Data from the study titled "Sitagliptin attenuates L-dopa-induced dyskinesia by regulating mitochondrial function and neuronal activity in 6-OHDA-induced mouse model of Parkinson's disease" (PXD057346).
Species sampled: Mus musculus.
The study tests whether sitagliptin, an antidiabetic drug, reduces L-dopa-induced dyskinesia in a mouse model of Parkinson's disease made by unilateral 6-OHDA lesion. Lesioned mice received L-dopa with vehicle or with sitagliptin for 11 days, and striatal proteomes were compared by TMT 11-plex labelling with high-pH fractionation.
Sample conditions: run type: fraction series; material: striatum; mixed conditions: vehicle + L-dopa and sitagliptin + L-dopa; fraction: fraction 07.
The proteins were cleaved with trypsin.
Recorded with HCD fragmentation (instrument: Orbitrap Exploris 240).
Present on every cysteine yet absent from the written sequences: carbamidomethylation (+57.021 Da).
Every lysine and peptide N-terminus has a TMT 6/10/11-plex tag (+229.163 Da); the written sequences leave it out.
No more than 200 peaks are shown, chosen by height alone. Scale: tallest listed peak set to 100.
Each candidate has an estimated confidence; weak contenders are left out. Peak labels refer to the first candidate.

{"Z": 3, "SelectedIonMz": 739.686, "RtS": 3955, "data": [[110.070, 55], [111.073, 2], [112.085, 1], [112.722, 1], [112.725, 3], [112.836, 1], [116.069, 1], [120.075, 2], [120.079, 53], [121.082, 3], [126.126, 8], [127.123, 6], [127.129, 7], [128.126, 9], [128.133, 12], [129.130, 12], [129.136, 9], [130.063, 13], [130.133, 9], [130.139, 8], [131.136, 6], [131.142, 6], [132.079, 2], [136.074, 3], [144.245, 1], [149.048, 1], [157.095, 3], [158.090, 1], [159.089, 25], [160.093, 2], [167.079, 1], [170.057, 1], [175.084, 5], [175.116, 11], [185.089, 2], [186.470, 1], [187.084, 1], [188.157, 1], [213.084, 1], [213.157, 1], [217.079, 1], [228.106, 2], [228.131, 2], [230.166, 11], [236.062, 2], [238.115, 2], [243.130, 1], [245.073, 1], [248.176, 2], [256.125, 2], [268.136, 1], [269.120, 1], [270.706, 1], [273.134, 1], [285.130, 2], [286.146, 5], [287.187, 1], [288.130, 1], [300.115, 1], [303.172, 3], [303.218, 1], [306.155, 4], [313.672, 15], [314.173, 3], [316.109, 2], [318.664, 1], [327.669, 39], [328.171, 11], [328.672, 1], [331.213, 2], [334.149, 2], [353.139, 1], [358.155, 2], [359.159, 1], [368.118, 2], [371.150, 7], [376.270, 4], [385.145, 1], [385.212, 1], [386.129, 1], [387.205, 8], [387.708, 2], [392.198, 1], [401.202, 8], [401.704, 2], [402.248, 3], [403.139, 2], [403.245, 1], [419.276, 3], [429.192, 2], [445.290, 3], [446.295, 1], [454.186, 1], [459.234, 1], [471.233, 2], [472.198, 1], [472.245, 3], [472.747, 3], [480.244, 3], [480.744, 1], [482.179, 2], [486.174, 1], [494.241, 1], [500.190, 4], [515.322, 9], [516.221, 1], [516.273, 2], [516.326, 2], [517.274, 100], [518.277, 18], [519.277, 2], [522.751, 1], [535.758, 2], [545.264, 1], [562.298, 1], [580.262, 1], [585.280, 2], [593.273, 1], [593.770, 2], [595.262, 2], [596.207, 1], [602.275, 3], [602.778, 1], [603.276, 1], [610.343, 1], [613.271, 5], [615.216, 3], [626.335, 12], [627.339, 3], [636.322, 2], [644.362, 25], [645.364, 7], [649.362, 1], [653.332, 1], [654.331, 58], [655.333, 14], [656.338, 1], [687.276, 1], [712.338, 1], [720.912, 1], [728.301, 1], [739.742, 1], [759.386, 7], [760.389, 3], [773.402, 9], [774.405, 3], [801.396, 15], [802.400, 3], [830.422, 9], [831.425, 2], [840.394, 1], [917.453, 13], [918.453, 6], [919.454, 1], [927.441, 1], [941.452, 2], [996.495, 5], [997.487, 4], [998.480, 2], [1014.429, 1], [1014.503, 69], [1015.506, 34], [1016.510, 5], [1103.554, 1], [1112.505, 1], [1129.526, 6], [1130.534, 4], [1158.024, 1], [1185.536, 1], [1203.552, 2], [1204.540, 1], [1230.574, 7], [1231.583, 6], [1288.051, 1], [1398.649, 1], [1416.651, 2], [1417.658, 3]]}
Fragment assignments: 175.116 is y1 +R, 303.172 is y2 +Q, 515.322 is y4 +LV, 644.362 is y5 +E, 759.386 is y6 +D, 830.422 is y7 +A, 917.453 is y8 +S, 459.234 is y8(2+), 1014.503 is y9 +P, 1129.526 is y10 +D, 1230.574 is y11 +T, 1416.651 is y12 +W, 331.213 is b1 +T, 402.248 is b2 +A, 517.274 is b3 +D, 654.331 is b4 +H, 327.669 is b4(2+), 801.396 is b5 +F, 401.202 is b5(2+), 494.241 is b6(2+) +W, 1203.552 is b8 +TD, 602.275 is b8(2+), 158.090 is y1-17, 286.146 is y2-17, 385.212 is y3-17, 996.495 is y9-18, 1112.505 is y10-17, 1398.649 is y12-18, 636.322 is b4-18, 318.664 is b4-18(2+), 392.198 is b5-18(2+), 535.758 is b7-18(2+), 1185.536 is b8-18, 593.273 is b8-18(2+), 303.218 is a1, 626.335 is a4, 773.402 is a5, 157.095 is int. PS-28, 167.079 is int. PS-18, 185.089 is int. PS, 213.084 is int. DP, 213.157 is int. LV, 217.079 is int. TD, 228.131 is int. VQ, 238.115 is int. PSA-18, 243.130 is int. EL, 245.073 is int. DE, 256.125 is int. PSA, 285.130 is int. HF, 288.130 is int. WT, 300.115 is int. DPS, 306.155 is int. FW-28, 316.109 is int. ADE, 334.149 is int. FW, 358.155 is int. DEL, 371.150 is int. DPSA, 403.139 is int. SADE, 429.192 is int. ADEL, 500.190 is int. PSADE, 613.271 is int. PSADEL, 110.070 is Imm-H, 112.085 is Imm-R-17, 120.079 is Imm-F, 159.089 is Imm-W, 230.166 is tag ion, 126.126 is reporter ion, 127.123 is reporter ion, 127.129 is reporter ion, 128.126 is reporter ion, 128.133 is reporter ion, 129.130 is reporter ion, 129.136 is reporter ion, 130.133 is reporter ion, 130.139 is reporter ion, 131.136 is reporter ion, 131.142 is reporter ion, 111.073 is Imm-H 13C, 121.082 is Imm-F 13C, 160.093 is Imm-W 13C, 328.171 is b4(2+) 13C, 328.672 is b4(2+) 13C2, 401.704 is b5(2+) 13C, 516.326 is y4 13C, 518.277 is b3 13C, 519.277 is b3 13C2, 593.770 is b8-18(2+) 13C, 602.778 is b8(2+) 13C, 603.276 is b8(2+) 13C2, 627.339 is a4 13C, 645.364 is y5 13C, 655.333 is b4 13C, 656.338 is b4 13C2, 760.389 is y6 13C, 774.405 is a5 13C, 802.400 is b5 13C, 831.425 is y7 13C, 918.453 is y8 13C, 919.454 is y8 13C2, 1015.506 is y9 13C, 1016.510 is y9 13C2, 1130.534 is y10 13C, 1231.583 is y11 13C, 1417.658 is y12 13C
Putative IDs:
1) TADHFWTDPSADELVQR (99%)
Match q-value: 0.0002 | Source protein: Small G protein signaling modulator 1 (Sgsm1, Q8BPQ7) | Species: Mus musculus | Order not shown by the fragments: L14-V15